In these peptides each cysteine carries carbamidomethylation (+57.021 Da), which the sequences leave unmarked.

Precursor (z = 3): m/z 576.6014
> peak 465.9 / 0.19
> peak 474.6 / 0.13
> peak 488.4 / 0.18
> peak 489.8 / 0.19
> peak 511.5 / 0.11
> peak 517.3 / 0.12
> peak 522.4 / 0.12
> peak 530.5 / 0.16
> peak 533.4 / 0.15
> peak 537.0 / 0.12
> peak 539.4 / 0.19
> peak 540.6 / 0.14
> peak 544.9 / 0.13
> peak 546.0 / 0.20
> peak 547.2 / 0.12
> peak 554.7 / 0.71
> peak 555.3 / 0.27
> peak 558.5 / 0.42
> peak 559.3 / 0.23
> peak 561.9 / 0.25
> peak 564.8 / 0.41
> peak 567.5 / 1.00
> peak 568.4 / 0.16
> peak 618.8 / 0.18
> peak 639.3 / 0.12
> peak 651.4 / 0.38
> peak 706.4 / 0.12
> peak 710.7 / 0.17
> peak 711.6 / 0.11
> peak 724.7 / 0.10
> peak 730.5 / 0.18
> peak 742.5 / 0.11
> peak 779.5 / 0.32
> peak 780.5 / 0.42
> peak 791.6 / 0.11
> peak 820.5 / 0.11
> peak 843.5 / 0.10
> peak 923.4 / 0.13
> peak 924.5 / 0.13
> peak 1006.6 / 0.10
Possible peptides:
- QNHFEYEEYEVLK (strong, 90%)
Elemental formula: C79H110N18O26; Theoretical neutral mass: 1726.7839 Da; Precursor error: -0.9 ppm; Intensity explained: 20%; From protein: Uncharacterized ABC transporter ATP-binding protein YkpA (ykpA, O31716); Protein positions: 71-83
Identified fragments:
y4 488.4
y5 651.4
y6 780.5
y8^2 537.0
b8^2 539.4
b5-NH3 639.3
b7-H2O^2 465.9
b12^2 or y12-H2O^2 791.6

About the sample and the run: In terms of species, the sample is from Bacillus subtilis subsp. subtilis str. 168. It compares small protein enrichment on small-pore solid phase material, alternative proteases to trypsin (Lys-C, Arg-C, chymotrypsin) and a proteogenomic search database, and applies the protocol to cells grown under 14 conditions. Sample details: strain: 168 trp+; material: cells; extract: Lys-C digest; method: LTQ Orbitrap Elite, CID. The proteins had been digested by trypsin. Fragment ions were generated by CID. MS2 resolution: low (0.5 m/z tolerance).